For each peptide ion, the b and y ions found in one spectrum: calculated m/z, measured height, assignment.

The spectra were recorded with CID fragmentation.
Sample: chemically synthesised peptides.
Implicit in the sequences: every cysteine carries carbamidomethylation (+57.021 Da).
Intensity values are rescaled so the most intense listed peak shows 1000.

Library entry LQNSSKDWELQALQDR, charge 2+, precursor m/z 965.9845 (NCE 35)
Peak: 290.146, Intensity: 11 <y2+>;
Peak: 356.193, Intensity: 70 <b3+>;
Peak: 418.204, Intensity: 147 <y3+>;
Peak: 443.225, Intensity: 150 <b4+>;
Peak: 480.233, Intensity: 69 <b8++>;
Peak: 530.257, Intensity: 84 <b5+>;
Peak: 531.289, Intensity: 210 <y4+>;
Peak: 601.296, Intensity: 63 <b10++>;
Peak: 602.326, Intensity: 429 <y5+>;
Peak: 637.312, Intensity: 126 <y10++>;
Peak: 658.352, Intensity: 171 <b6+>;
Peak: 665.325, Intensity: 49 <b11++>;
Peak: 701.360, Intensity: 116 <y11++>;
Peak: 730.384, Intensity: 477 <y6+>;
Peak: 744.876, Intensity: 411 <y12++>;
Peak: 773.379, Intensity: 332 <b7+>;
Peak: 788.392, Intensity: 164 <y13++>;
Peak: 821.415, Intensity: 192 <b14++>;
Peak: 843.468, Intensity: 455 <y7+>;
Peak: 845.413, Intensity: 657 <y14++>;
Peak: 878.929, Intensity: 214 <b15++>;
Peak: 909.442, Intensity: 455 <y15++>;
Peak: 959.458, Intensity: 21 <b8+>;
Peak: 972.511, Intensity: 298 <y8+>;
Peak: 1088.501, Intensity: 282 <b9+>;
Peak: 1158.590, Intensity: 971 <y9+>;
Peak: 1201.585, Intensity: 179 <b10+>;
Peak: 1273.617, Intensity: 1000 <y10+>;
Peak: 1329.643, Intensity: 142 <b11+>;
Peak: 1400.680, Intensity: 90 <b12+>;
Peak: 1401.712, Intensity: 404 <y11+>;
Peak: 1488.744, Intensity: 339 <y12+>;
Peak: 1513.765, Intensity: 115 <b13+>;
Peak: 1575.776, Intensity: 181 <y13+>;
Peak: 1689.819, Intensity: 153 <y14+>;
Peak: 1756.850, Intensity: 323 <b15+>

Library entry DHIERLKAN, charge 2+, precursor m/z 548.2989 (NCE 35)
Peak: 204.098, Intensity: 47 <y2+>;
Peak: 223.142, Intensity: 27 <y4++>;
Peak: 248.114, Intensity: 5 <b4++>;
Peak: 253.093, Intensity: 478 <b2+>;
Peak: 301.193, Intensity: 5 <y5++>;
Peak: 326.164, Intensity: 15 <b5++>;
Peak: 332.193, Intensity: 53 <y3+>;
Peak: 366.177, Intensity: 196 <b3+>;
Peak: 382.706, Intensity: 21 <b6++>;
Peak: 422.256, Intensity: 34 <y7++>;
Peak: 445.277, Intensity: 44 <y4+>;
Peak: 446.754, Intensity: 627 <b7++>;
Peak: 482.272, Intensity: 802 <b8++>;
Peak: 490.785, Intensity: 1000 <y8++>;
Peak: 495.220, Intensity: 186 <b4+>;
Peak: 601.378, Intensity: 123 <y5+>;
Peak: 651.321, Intensity: 121 <b5+>;
Peak: 730.421, Intensity: 368 <y6+>;
Peak: 764.405, Intensity: 120 <b6+>;
Peak: 843.505, Intensity: 404 <y7+>;
Peak: 892.500, Intensity: 154 <b7+>;
Peak: 963.537, Intensity: 34 <b8+>;
Peak: 980.564, Intensity: 4 <y8+>

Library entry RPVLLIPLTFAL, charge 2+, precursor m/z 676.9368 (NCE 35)
Peak: 203.139, Intensity: 11 <y2+>;
Peak: 254.161, Intensity: 4 <b2+>;
Peak: 346.745, Intensity: 3 <b6++>;
Peak: 350.207, Intensity: 23 <y3+>;
Peak: 353.230, Intensity: 4 <b3+>;
Peak: 395.271, Intensity: 6 <b7++>;
Peak: 451.255, Intensity: 35 <y4+>;
Peak: 466.314, Intensity: 7 <b4+>;
Peak: 502.337, Intensity: 35 <b9++>;
Peak: 564.339, Intensity: 127 <y5+>;
Peak: 575.871, Intensity: 141 <b10++>;
Peak: 579.398, Intensity: 42 <b5+>;
Peak: 611.390, Intensity: 1000 <b11++>;
Peak: 661.392, Intensity: 219 <y6+>;
Peak: 692.482, Intensity: 294 <b6+>;
Peak: 774.476, Intensity: 31 <y7+>;
Peak: 789.535, Intensity: 4 <b7+>;
Peak: 887.560, Intensity: 4 <y8+>;
Peak: 902.619, Intensity: 44 <b8+>;
Peak: 1000.644, Intensity: 4 <y9+>;
Peak: 1003.666, Intensity: 68 <b9+>;
Peak: 1099.713, Intensity: 1 <y10+>;
Peak: 1150.735, Intensity: 45 <b10+>;
Peak: 1196.765, Intensity: 1 <y11+>;
Peak: 1221.772, Intensity: 8 <b11+>

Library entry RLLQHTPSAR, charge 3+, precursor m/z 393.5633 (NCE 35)
Peak: 167.098, Intensity: 5 <y3++>;
Peak: 175.119, Intensity: 42 <y1+>;
Peak: 192.142, Intensity: 4 <b3++>;
Peak: 215.624, Intensity: 70 <y4++>;
Peak: 246.156, Intensity: 11 <y2+>;
Peak: 256.171, Intensity: 12 <b4++>;
Peak: 266.148, Intensity: 113 <y5++>;
Peak: 270.192, Intensity: 8 <b2+>;
Peak: 324.701, Intensity: 284 <b5++>;
Peak: 333.188, Intensity: 45 <y3+>;
Peak: 334.677, Intensity: 47 <y6++>;
Peak: 375.224, Intensity: 909 <b6++>;
Peak: 383.277, Intensity: 76 <b3+>;
Peak: 423.751, Intensity: 10 <b7++>;
Peak: 430.241, Intensity: 1000 <y4+>;
Peak: 455.249, Intensity: 13 <y8++>;
Peak: 467.267, Intensity: 79 <b8++>;
Peak: 502.785, Intensity: 52 <b9++>;
Peak: 511.335, Intensity: 187 <b4+>;
Peak: 531.289, Intensity: 122 <y5+>;
Peak: 648.394, Intensity: 65 <b5+>;
Peak: 668.347, Intensity: 13 <y6+>;
Peak: 749.442, Intensity: 14 <b6+>;
Peak: 796.406, Intensity: 1 <y7+>;
Peak: 846.494, Intensity: 1 <b7+>

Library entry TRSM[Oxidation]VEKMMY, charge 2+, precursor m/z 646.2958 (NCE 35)
Peak: 182.081, Intensity: 3 <y1+>;
Peak: 258.156, Intensity: 24 <b2+>;
Peak: 296.150, Intensity: 32 <b5++>;
Peak: 313.122, Intensity: 116 <y2+>;
Peak: 345.188, Intensity: 9 <b3+>;
Peak: 351.153, Intensity: 6 <y5++>;
Peak: 400.688, Intensity: 8 <y6++>;
Peak: 424.718, Intensity: 19 <b7++>;
Peak: 444.162, Intensity: 56 <y3+>;
Peak: 474.205, Intensity: 4 <y7++>;
Peak: 490.239, Intensity: 261 <b8++>;
Peak: 492.223, Intensity: 41 <b4+>;
Peak: 517.721, Intensity: 482 <y8++>;
Peak: 555.759, Intensity: 1000 <b9++>;
Peak: 572.257, Intensity: 122 <y4+>;
Peak: 591.292, Intensity: 146 <b5+>;
Peak: 701.300, Intensity: 14 <y5+>;
Peak: 720.334, Intensity: 188 <b6+>;
Peak: 800.368, Intensity: 15 <y6+>;
Peak: 848.429, Intensity: 209 <b7+>;
Peak: 979.470, Intensity: 134 <b8+>;
Peak: 1034.436, Intensity: 10 <y8+>;
Peak: 1110.510, Intensity: 19 <b9+>;
Peak: 1190.537, Intensity: 3 <y9+>

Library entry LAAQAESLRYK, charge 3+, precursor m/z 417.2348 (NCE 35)
Peak: 147.113, Intensity: 4 <y1+>;
Peak: 155.592, Intensity: 1 <y2++>;
Peak: 185.128, Intensity: 394 <b2+>;
Peak: 233.642, Intensity: 1 <y3++>;
Peak: 256.166, Intensity: 33 <b3+>;
Peak: 290.184, Intensity: 5 <y4++>;
Peak: 310.176, Intensity: 10 <y2+>;
Peak: 333.700, Intensity: 76 <y5++>;
Peak: 384.224, Intensity: 17 <b4+>;
Peak: 398.222, Intensity: 31 <y6++>;
Peak: 455.261, Intensity: 9 <b5+>;
Peak: 466.277, Intensity: 11 <y3+>;
Peak: 470.764, Intensity: 6 <b9++>;
Peak: 533.288, Intensity: 979 <y9++>;
Peak: 552.296, Intensity: 5 <b10++>;
Peak: 568.807, Intensity: 1000 <y10++>;
Peak: 579.361, Intensity: 9 <y4+>;
Peak: 584.304, Intensity: 9 <b6+>;
Peak: 666.393, Intensity: 33 <y5+>;
Peak: 671.336, Intensity: 2 <b7+>;
Peak: 784.420, Intensity: 1 <b8+>;
Peak: 795.436, Intensity: 13 <y6+>;
Peak: 866.473, Intensity: 26 <y7+>;
Peak: 940.521, Intensity: 1 <b9+>;
Peak: 994.532, Intensity: 1 <y8+>

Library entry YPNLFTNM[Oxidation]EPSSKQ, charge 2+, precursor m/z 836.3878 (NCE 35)
Peak: 261.123, Intensity: 56 <b2+>;
Peak: 275.171, Intensity: 35 <y2+>;
Peak: 362.203, Intensity: 67 <y3+>;
Peak: 375.166, Intensity: 157 <b3+>;
Peak: 449.235, Intensity: 81 <y4+>;
Peak: 468.708, Intensity: 34 <y8++>;
Peak: 488.250, Intensity: 250 <b4+>;
Peak: 519.232, Intensity: 35 <y9++>;
Peak: 546.288, Intensity: 764 <y5+>;
Peak: 635.319, Intensity: 139 <b5+>;
Peak: 649.308, Intensity: 26 <y11++>;
Peak: 675.331, Intensity: 175 <y6+>;
Peak: 706.330, Intensity: 106 <y12++>;
Peak: 736.366, Intensity: 293 <b6+>;
Peak: 754.856, Intensity: 647 <y13++>;
Peak: 763.353, Intensity: 152 <b13++>;
Peak: 822.366, Intensity: 147 <y7+>;
Peak: 850.409, Intensity: 66 <b7+>;
Peak: 936.409, Intensity: 189 <y8+>;
Peak: 997.445, Intensity: 70 <b8+>;
Peak: 1037.457, Intensity: 653 <y9+>;
Peak: 1126.487, Intensity: 934 <b9+>;
Peak: 1184.525, Intensity: 1000 <y10+>;
Peak: 1223.540, Intensity: 62 <b10+>;
Peak: 1297.609, Intensity: 99 <y11+>;
Peak: 1310.572, Intensity: 221 <b11+>;
Peak: 1397.604, Intensity: 308 <b12+>;
Peak: 1411.652, Intensity: 164 <y12+>;
Peak: 1508.705, Intensity: 19 <y13+>;
Peak: 1525.699, Intensity: 212 <b13+>

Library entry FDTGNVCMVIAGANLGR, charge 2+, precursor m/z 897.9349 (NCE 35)
Peak: 263.103, Intensity: 3 <b2+>;
Peak: 345.224, Intensity: 47 <y3+>;
Peak: 364.150, Intensity: 9 <b3+>;
Peak: 386.227, Intensity: 1 <y8++>;
Peak: 421.172, Intensity: 5 <b4+>;
Peak: 459.267, Intensity: 188 <y4+>;
Peak: 501.282, Intensity: 13 <y10++>;
Peak: 530.305, Intensity: 108 <y5+>;
Peak: 535.215, Intensity: 43 <b5+>;
Peak: 581.297, Intensity: 11 <y11++>;
Peak: 587.326, Intensity: 740 <y6+>;
Peak: 634.283, Intensity: 200 <b6+>;
Peak: 658.363, Intensity: 1000 <y7+>;
Peak: 716.363, Intensity: 14 <y14++>;
Peak: 766.887, Intensity: 211 <y15++>;
Peak: 771.447, Intensity: 821 <y8+>;
Peak: 794.314, Intensity: 57 <b7+>;
Peak: 824.401, Intensity: 25 <y16++>;
Peak: 870.516, Intensity: 371 <y9+>;
Peak: 925.354, Intensity: 80 <b8+>;
Peak: 1001.556, Intensity: 233 <y10+>;
Peak: 1024.423, Intensity: 259 <b9+>;
Peak: 1137.507, Intensity: 279 <b10+>;
Peak: 1161.587, Intensity: 791 <y11+>;
Peak: 1208.544, Intensity: 228 <b11+>;
Peak: 1260.655, Intensity: 145 <y12+>;
Peak: 1265.565, Intensity: 40 <b12+>;
Peak: 1336.602, Intensity: 113 <b13+>;
Peak: 1374.698, Intensity: 37 <y13+>;
Peak: 1431.719, Intensity: 31 <y14+>;
Peak: 1450.645, Intensity: 22 <b14+>;
Peak: 1532.767, Intensity: 10 <y15+>;
Peak: 1563.729, Intensity: 56 <b15+>;
Peak: 1620.751, Intensity: 23 <b16+>

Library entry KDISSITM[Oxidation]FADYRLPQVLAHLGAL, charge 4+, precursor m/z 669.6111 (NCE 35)
Peak: 203.139, Intensity: 5 <y2+>;
Peak: 244.129, Intensity: 32 <b2+>;
Peak: 260.160, Intensity: 8 <y3+>;
Peak: 266.142, Intensity: 7 <b5++>;
Peak: 291.174, Intensity: 5 <y6++>;
Peak: 347.716, Intensity: 23 <y7++>;
Peak: 357.213, Intensity: 34 <b3+>;
Peak: 373.208, Intensity: 30 <b7++>;
Peak: 373.245, Intensity: 30 <y4+>;
Peak: 397.250, Intensity: 21 <y8++>;
Peak: 444.245, Intensity: 25 <b4+>;
Peak: 446.726, Intensity: 25 <b8++>;
Peak: 461.279, Intensity: 10 <y9++>;
Peak: 484.289, Intensity: 15 <y13+++>;
Peak: 510.303, Intensity: 222 <y5+>;
Peak: 520.260, Intensity: 114 <b9++>;
Peak: 522.631, Intensity: 55 <y14+++>;
Peak: 531.277, Intensity: 33 <b5+>;
Peak: 553.280, Intensity: 40 <b14+++>;
Peak: 555.779, Intensity: 160 <b10++>;
Peak: 566.348, Intensity: 33 <y11++>;
Peak: 581.341, Intensity: 113 <y6+>;
Peak: 585.631, Intensity: 42 <b15+++>;
Peak: 595.333, Intensity: 173 <y16+++>;
Peak: 613.292, Intensity: 234 <b11++>;
Peak: 628.317, Intensity: 91 <b16+++>;
Peak: 644.345, Intensity: 313 <y17+++>;
Peak: 644.361, Intensity: 313 <b6+>;
Peak: 644.398, Intensity: 313 <y12++>;
Peak: 661.340, Intensity: 112 <b17+++>;
Peak: 678.028, Intensity: 81 <y18+++>;
Peak: 694.425, Intensity: 102 <y7+>;
Peak: 694.824, Intensity: 102 <b12++>;
Peak: 699.035, Intensity: 61 <b18+++>;
Peak: 715.722, Intensity: 57 <y19+++>;
Peak: 722.714, Intensity: 24 <b19+++>;
Peak: 725.930, Intensity: 144 <y13++>;
Peak: 745.409, Intensity: 91 <b7+>;
Peak: 768.400, Intensity: 69 <b20+++>;
Peak: 772.874, Intensity: 88 <b13++>;
Peak: 773.744, Intensity: 98 <y21+++>;
Peak: 783.444, Intensity: 1000 <y14++>;
Peak: 793.493, Intensity: 83 <y8+>;
Peak: 811.438, Intensity: 189 <y22+++>;
Peak: 818.962, Intensity: 300 <y15++>;
Peak: 829.416, Intensity: 204 <b14++>;
Peak: 848.781, Intensity: 612 <b23+++>;
Peak: 849.781, Intensity: 462 <y23+++>;
Peak: 877.943, Intensity: 7 <b15++>;
Peak: 892.444, Intensity: 444 <b8+>;
Peak: 892.496, Intensity: 444 <y16++>;
Peak: 921.552, Intensity: 19 <y9+>;
Peak: 941.972, Intensity: 166 <b16++>;
Peak: 966.014, Intensity: 38 <y17++>;
Peak: 991.506, Intensity: 97 <b17++>;
Peak: 1016.538, Intensity: 14 <y18++>;
Peak: 1018.604, Intensity: 59 <y10+>;
Peak: 1039.513, Intensity: 31 <b9+>;
Peak: 1048.048, Intensity: 8 <b18++>;
Peak: 1083.567, Intensity: 5 <b19++>;
Peak: 1110.550, Intensity: 23 <b10+>;
Peak: 1116.596, Intensity: 3 <y20++>;
Peak: 1131.688, Intensity: 3 <y11+>;
Peak: 1160.112, Intensity: 6 <y21++>;
Peak: 1208.638, Intensity: 11 <b21++>;
Peak: 1216.654, Intensity: 1 <y22++>;
Peak: 1225.577, Intensity: 12 <b11+>;
Peak: 1287.790, Intensity: 1 <y12+>;
Peak: 1388.640, Intensity: 1 <b12+>;
Peak: 1544.741, Intensity: 1 <b13+>;
Peak: 1565.880, Intensity: 1 <y14+>;
Peak: 1636.917, Intensity: 1 <y15+>

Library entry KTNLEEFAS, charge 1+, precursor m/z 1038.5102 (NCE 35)
Peak: 324.155, Intensity: 3 <y3+>;
Peak: 344.193, Intensity: 6 <b3+>;
Peak: 453.198, Intensity: 6 <y4+>;
Peak: 457.277, Intensity: 35 <b4+>;
Peak: 582.241, Intensity: 4 <y5+>;
Peak: 586.320, Intensity: 107 <b5+>;
Peak: 695.325, Intensity: 7 <y6+>;
Peak: 715.362, Intensity: 211 <b6+>;
Peak: 809.368, Intensity: 25 <y7+>;
Peak: 862.430, Intensity: 469 <b7+>;
Peak: 910.415, Intensity: 16 <y8+>;
Peak: 933.468, Intensity: 1000 <b8+>

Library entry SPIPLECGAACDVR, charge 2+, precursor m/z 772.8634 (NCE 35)
Peak: 274.187, Intensity: 135 <y2+>;
Peak: 298.176, Intensity: 38 <b3+>;
Peak: 389.214, Intensity: 14 <y3+>;
Peak: 395.229, Intensity: 13 <b4+>;
Peak: 508.313, Intensity: 4 <b5+>;
Peak: 519.211, Intensity: 51 <y9++>;
Peak: 549.245, Intensity: 47 <y4+>;
Peak: 575.753, Intensity: 19 <y10++>;
Peak: 620.282, Intensity: 46 <y5+>;
Peak: 624.279, Intensity: 1000 <y11++>;
Peak: 637.356, Intensity: 46 <b6+>;
Peak: 680.821, Intensity: 257 <y12++>;
Peak: 729.347, Intensity: 53 <y13++>;
Peak: 748.341, Intensity: 136 <y7+>;
Peak: 797.386, Intensity: 40 <b7+>;
Peak: 908.371, Intensity: 133 <y8+>;
Peak: 925.445, Intensity: 31 <b9+>;
Peak: 996.482, Intensity: 57 <b10+>;
Peak: 1037.414, Intensity: 57 <y9+>;
Peak: 1150.498, Intensity: 45 <y10+>;
Peak: 1156.513, Intensity: 36 <b11+>;
Peak: 1247.551, Intensity: 464 <y11+>;
Peak: 1271.539, Intensity: 134 <b12+>;
Peak: 1360.635, Intensity: 41 <y12+>;
Peak: 1370.608, Intensity: 39 <b13+>

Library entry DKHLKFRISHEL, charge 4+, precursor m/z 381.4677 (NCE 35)
Peak: 132.102, Intensity: 87 <y1+>;
Peak: 165.429, Intensity: 1 <b4+++>;
Peak: 191.098, Intensity: 24 <b3++>;
Peak: 208.127, Intensity: 7 <b5+++>;
Peak: 243.121, Intensity: 284 <y4++>;
Peak: 244.129, Intensity: 103 <b2+>;
Peak: 247.640, Intensity: 9 <b4++>;
Peak: 252.145, Intensity: 7 <y6+++>;
Peak: 257.150, Intensity: 1 <b6+++>;
Peak: 261.145, Intensity: 22 <y2+>;
Peak: 301.168, Intensity: 7 <y7+++>;
Peak: 309.184, Intensity: 39 <b7+++>;
Peak: 311.687, Intensity: 65 <b5++>;
Peak: 343.866, Intensity: 283 <y8+++>;
Peak: 346.878, Intensity: 15 <b8+++>;
Peak: 375.889, Intensity: 6 <b9+++>;
Peak: 381.561, Intensity: 1 <y9+++>;
Peak: 398.203, Intensity: 16 <y3+>;
Peak: 421.575, Intensity: 1000 <b10+++>;
Peak: 427.247, Intensity: 227 <y10+++>;
Peak: 451.248, Intensity: 152 <y7++>;
Peak: 469.945, Intensity: 76 <y11+++>;
Peak: 485.235, Intensity: 16 <y4+>;
Peak: 494.272, Intensity: 27 <b4+>;
Peak: 515.296, Intensity: 343 <y8++>;
Peak: 563.330, Intensity: 31 <b9++>;
Peak: 571.838, Intensity: 54 <y9++>;
Peak: 598.320, Intensity: 7 <y5+>;
Peak: 631.859, Intensity: 365 <b10++>;
Peak: 640.367, Intensity: 35 <y10++>;
Peak: 696.381, Intensity: 1 <b11++>;
Peak: 704.415, Intensity: 1 <y11++>;
Peak: 754.421, Intensity: 1 <y6+>;
Peak: 769.436, Intensity: 19 <b6+>;
Peak: 901.489, Intensity: 3 <y7+>;
Peak: 925.537, Intensity: 1 <b7+>;
Peak: 1038.621, Intensity: 1 <b8+>